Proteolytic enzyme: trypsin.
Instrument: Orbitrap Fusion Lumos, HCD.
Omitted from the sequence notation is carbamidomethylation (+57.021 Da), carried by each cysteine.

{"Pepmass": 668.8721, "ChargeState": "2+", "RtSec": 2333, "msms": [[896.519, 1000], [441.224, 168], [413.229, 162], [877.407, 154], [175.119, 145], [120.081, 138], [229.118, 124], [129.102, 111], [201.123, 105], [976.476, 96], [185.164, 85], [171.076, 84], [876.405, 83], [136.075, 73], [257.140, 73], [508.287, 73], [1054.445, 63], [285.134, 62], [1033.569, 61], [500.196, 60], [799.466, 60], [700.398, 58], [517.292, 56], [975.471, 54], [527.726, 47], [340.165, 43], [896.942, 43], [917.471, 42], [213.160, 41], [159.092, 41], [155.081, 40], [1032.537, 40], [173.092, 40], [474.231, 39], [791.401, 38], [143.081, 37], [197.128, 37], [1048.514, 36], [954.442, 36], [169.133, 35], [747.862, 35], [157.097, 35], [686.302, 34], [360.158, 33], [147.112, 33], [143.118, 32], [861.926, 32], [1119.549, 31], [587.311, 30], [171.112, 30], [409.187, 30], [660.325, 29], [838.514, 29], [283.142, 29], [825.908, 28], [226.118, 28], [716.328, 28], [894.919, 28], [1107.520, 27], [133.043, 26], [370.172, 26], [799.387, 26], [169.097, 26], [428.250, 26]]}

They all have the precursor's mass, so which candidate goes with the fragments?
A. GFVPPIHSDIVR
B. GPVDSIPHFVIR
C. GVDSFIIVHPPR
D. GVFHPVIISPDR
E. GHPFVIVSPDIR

D (GVFHPVIISPDR).

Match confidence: almost certain
Fragment annotation: 896.519 [y8], 441.224 [b4], 413.229 [a4], 175.119 [y1], 120.081 [imm F], 129.102 [a2], 201.123 [internal-IS], 185.164 [internal-VI-CO], 257.140 [internal-FH-CO], 508.287 [y9-H2O++], 285.134 [internal-FH], 1033.569 [y9], 799.466 [y7], 700.398 [y6], 517.292 [y9++], 213.160 [internal-VI], 474.231 [y4], 197.128 [internal-PV], 169.133 [internal-PV-CO], 157.097 [b2], 587.311 [y5], 370.172 [y3-NH3]